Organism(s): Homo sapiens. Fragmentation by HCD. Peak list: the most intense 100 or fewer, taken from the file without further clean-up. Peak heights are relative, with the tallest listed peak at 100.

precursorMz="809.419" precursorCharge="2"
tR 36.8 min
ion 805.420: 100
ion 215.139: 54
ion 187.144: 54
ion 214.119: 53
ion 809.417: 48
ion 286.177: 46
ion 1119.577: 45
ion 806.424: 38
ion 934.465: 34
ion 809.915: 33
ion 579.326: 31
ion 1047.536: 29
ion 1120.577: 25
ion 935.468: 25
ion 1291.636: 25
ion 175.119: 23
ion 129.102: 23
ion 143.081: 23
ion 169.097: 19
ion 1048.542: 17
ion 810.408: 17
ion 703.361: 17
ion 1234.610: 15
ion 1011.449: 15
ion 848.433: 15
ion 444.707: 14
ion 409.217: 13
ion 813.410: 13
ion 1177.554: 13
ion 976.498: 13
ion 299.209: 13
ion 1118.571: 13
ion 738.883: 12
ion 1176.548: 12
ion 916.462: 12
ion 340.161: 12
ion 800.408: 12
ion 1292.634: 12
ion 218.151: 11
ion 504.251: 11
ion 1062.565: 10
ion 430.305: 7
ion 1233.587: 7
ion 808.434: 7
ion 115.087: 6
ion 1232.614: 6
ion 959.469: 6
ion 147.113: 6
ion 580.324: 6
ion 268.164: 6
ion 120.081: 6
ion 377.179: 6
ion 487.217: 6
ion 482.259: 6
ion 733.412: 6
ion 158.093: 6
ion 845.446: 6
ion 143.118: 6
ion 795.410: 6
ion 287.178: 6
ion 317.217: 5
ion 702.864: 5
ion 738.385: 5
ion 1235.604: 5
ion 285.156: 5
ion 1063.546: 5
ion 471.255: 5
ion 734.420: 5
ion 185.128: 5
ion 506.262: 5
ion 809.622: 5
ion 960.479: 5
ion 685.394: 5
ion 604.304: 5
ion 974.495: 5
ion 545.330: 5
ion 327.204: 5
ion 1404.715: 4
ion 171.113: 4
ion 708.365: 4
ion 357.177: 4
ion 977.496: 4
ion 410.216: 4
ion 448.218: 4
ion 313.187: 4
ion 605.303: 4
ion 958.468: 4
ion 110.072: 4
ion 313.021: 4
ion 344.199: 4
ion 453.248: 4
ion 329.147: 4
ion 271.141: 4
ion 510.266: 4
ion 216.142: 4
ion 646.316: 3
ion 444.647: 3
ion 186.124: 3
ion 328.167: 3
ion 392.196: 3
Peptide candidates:
1. AAALGDGKEPEGIFSR [strong, 90%]
Theoretical neutral mass: 1616.8158 Da
From protein: Large ribosomal subunit protein bL20m (MRPL20, Q9BYC9)
Residues: 129-144
Order taken from the database: G12-I13, F14-S15
Peak labels:
a2: 115.087
Imm-F: 120.081
b2: 143.081
int(LG-CO): 143.118
y1-NH3: 158.093
int(LG): 171.113
y1: 175.119
int(AL): 185.128
a3: 186.124
b3: 214.119
a4: 299.209
int(AALG): 313.187
b4: 327.204
int(ALGD): 357.177
y3-NH3: 392.196
y3: 409.217
y3 13C: 410.216
y5: 579.326
y5 13C: 580.324
y12++: 646.316
y13++: 702.864
y6: 708.365
y14++: 738.385
b9-H2O: 795.410
parent-H2O++: 800.408
y7: 805.420
y7 13C: 806.424
parent++: 809.417
parent++ 13C: 809.915
b9: 813.410
y8-H2O: 916.462
y8: 934.465
y8 13C: 935.468
y9: 1062.565
y10: 1119.577
y10 13C: 1120.577
y11: 1234.610
y11 13C: 1235.604
y12: 1291.636
y12 13C: 1292.634
y13: 1404.715